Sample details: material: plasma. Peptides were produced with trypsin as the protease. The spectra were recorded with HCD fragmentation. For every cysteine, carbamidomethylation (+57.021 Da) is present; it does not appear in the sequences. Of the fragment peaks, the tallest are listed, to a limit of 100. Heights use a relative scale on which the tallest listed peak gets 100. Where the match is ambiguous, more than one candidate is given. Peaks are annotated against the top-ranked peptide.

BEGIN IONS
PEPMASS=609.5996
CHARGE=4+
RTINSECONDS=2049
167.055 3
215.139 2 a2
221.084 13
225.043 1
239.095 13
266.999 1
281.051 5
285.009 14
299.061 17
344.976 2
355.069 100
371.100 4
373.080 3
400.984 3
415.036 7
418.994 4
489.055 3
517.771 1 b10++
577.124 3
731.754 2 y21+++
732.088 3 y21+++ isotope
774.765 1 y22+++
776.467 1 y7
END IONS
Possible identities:
  IEGDHGARVVLVAVDKGVFVLNK (60%)
  other (40%)